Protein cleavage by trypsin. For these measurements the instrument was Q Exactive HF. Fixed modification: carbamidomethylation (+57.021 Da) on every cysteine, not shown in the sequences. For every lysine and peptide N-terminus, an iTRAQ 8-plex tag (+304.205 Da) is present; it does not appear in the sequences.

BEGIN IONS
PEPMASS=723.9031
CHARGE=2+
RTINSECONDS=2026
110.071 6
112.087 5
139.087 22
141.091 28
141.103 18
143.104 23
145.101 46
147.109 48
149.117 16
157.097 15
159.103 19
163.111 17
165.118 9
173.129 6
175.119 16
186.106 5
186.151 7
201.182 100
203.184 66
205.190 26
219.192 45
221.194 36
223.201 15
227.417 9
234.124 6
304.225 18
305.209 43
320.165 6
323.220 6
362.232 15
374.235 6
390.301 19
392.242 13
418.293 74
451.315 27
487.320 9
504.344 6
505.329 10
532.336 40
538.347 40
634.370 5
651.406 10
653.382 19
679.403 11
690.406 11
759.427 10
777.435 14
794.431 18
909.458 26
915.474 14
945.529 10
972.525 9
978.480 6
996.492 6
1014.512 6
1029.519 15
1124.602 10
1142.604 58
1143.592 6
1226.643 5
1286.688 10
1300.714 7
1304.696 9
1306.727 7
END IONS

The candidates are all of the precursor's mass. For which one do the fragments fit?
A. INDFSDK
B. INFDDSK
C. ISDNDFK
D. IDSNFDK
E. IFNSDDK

Candidate B: INFDDSK. Matched ions (b and y): 8 for A, 11 for B, 5 for C, 4 for D and 5 for E.

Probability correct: 99%
Ion assignments:
418.29,b1
305.21,whole tag
538.35,y2
532.34,b2
451.32,y1
909.46,b5
653.38,y3
390.30,a1
794.43,b4
1029.52,y6
915.47,y5
679.40,b3
651.41,a3
996.49,b6
504.34,a2
978.48,b6-H2O